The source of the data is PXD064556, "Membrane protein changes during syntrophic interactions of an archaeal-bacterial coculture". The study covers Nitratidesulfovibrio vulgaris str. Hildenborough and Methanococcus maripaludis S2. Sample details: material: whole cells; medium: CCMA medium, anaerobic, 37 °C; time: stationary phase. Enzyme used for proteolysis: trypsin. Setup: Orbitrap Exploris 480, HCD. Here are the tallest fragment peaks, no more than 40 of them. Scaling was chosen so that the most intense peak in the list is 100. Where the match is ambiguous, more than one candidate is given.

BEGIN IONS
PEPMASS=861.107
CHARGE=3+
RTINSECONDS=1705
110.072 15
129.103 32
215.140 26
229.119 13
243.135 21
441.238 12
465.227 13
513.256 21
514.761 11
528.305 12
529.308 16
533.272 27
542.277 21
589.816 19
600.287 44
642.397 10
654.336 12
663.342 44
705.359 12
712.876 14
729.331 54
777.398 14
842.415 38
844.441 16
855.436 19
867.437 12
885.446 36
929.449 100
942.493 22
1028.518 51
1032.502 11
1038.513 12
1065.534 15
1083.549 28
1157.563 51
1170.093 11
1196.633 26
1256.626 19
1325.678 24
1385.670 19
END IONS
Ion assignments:
- 513.256: y5
- 600.287: y6 +S
- 729.331: y7 +E
- 842.415: y8 +L
- 929.449: y9 +S
- 465.227: y9++
- 1028.518: y10 +V
- 514.761: y10++
- 1157.563: y11 +E
- 1256.626: y12 +V
- 1385.670: y13 +E
- 1170.093: y22++
- 243.135: b2 +EI
- 885.446: b8
- 1083.549: b10 +PT
- 542.277: b10++
- 1196.633: b11 +I
- 1325.678: b12 +E
- 663.342: b12++
- 712.876: b13++ +V
- 777.398: b14++ +E
- 867.437: b8-H2O
- 1065.534: b10-H2O
- 533.272: b10-H2O++
- 589.816: b11-H2O++
- 654.336: b12-H2O++
- 215.140: a2
- 855.436: precursor-NH3+++
- 229.119: int. LD
- 441.238: int. PTIE
- 110.072: imm(H)
Possible sequences:
- EILDSRGNPTIEVEVSLESGHSGR | 0.99
Calculated monoisotopic mass: 2580.2780 Da
Explained intensity: 85%
Taxon: Nitratidesulfovibrio vulgaris
Measured neutral mass: 2580.299 Da
Residues the ladder does not order: E1-I2, L3-N8, P9-T10, G20-R24